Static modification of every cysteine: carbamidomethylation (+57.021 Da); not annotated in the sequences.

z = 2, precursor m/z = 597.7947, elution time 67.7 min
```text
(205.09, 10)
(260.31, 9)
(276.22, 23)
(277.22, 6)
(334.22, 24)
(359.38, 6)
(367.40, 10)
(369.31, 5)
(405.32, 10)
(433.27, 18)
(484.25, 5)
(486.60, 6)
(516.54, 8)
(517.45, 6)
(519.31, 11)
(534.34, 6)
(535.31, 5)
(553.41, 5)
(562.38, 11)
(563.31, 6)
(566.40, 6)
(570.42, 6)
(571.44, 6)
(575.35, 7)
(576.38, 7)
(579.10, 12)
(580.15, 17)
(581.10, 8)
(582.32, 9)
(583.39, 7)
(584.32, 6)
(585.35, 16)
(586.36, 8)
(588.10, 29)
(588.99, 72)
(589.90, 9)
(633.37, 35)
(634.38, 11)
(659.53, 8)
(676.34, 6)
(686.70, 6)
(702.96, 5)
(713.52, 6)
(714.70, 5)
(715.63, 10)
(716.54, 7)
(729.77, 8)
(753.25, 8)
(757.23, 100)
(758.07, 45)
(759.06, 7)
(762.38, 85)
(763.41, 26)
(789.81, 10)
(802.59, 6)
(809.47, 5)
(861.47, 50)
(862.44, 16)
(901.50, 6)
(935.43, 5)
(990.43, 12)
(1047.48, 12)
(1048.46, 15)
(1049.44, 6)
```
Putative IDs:
* FGEVENCVLK (firm)
Molecular formula: C52H83N13O17S | Mass error: -0.2 ppm | Bonds covered: 9 of 9 | Precursor neutral mass: 1193.575 Da | Residues whose order the peaks leave open: none
Peak assignments:
260.31: y2+
359.38: y3+
519.31: y4+
633.37: y5+
762.38: y6+
861.47: y7+
990.43: y8+
1047.48: y9+
205.09: b2+
334.22: b3+
433.27: b4+
562.38: b5+
676.34: b6+
935.43: b8+
1048.46: b9+
405.32: a4+
534.34: a5+
588.99: p-H2O++
634.38: y5+ iso1
763.41: y6+ iso1
862.44: y7+ iso1
1049.44: b9+ iso1

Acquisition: This sample is of Magallana gigas origin. Sample conditions: material: gill mitochondria; extract: phosphoprotein-enriched mitochondrial proteins. Protease: trypsin. Fragment ions were generated by CID. The fragment scans are low resolution (about ±0.5 m/z).